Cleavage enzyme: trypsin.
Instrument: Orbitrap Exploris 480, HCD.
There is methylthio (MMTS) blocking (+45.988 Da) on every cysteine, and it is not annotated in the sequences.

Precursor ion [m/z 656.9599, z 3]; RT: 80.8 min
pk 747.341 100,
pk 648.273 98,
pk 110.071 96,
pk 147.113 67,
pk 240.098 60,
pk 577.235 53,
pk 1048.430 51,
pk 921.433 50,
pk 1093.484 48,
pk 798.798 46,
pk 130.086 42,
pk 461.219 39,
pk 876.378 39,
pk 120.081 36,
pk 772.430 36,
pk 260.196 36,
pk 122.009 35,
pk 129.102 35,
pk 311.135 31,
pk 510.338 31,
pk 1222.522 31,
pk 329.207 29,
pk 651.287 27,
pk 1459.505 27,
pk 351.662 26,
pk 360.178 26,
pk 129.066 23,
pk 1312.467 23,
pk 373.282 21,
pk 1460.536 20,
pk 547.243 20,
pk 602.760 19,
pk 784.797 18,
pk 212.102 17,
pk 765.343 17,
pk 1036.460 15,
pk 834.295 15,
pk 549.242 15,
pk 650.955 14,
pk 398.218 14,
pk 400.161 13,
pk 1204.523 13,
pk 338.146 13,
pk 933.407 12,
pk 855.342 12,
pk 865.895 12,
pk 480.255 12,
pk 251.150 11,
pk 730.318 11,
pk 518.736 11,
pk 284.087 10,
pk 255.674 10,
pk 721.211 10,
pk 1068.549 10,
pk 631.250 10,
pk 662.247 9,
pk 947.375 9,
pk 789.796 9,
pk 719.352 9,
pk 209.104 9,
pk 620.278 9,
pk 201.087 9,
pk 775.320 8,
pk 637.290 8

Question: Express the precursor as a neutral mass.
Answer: Subtract 1.00728 from the m/z and multiply the result by 3: 1967.858 Da.

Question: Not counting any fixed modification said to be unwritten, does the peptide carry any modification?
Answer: Yes, the peptide bears cyclisation to pyroglutamate on the N-terminus.

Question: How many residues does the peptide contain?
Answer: The peptide has 17 residues.

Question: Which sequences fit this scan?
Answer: [Gln->pyro-Glu]-QQAEHAVEGDCDFHILK
Confidence in the match: 99%

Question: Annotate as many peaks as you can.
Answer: 110.071 [imm(H)]; 120.081 [imm(F)]; 129.102 [y1-H2O]; 130.086 [y1-NH3]; 147.113 [y1]; 201.087 [int AE]; 209.104 [int HA]; 212.102 [a2]; 240.098 [b2]; 251.150 [int HI]; 255.674 [y4 2+]; 260.196 [y2]; 311.135 [b3]; 329.207 [y5 2+]; 338.146 [int AEH]; 373.282 [y3]; 398.218 [int FHI]; 400.161 [int DFH]; 461.219 [y7 2+]; 510.338 [y4]; 518.736 [y8 2+]; 547.243 [y9 2+]; 549.242 [a5]; 577.235 [b5]; 602.760 [y10-H2O 2+]; 620.278 [a6]; 631.250 [b6-NH3]; 648.273 [b6]; 650.955 [p-H2O 3+]; 651.287 [p-NH3 3+]; 730.318 [b7-NH3]; 747.341 [b7]; 765.343 [y13 2+]; 772.430 [y6]; 789.796 [b14-H2O 2+]; 798.798 [b14 2+]; 855.342 [b15 2+]; 876.378 [b8]; 921.433 [y7]; 933.407 [b9]; 1036.460 [y8]; 1048.430 [b10]; 1093.484 [y9]; 1204.523 [y10-H2O]; 1222.522 [y10]; 1312.467 [b12]; 1459.505 [b13]

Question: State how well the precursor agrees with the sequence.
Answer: Theoretical m/z = 656.9575, thus error = +3.7 ppm.

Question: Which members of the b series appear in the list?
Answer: b2, b3, b5, b6, b7, b8, b9, b10, b12, b13, b14 and b15.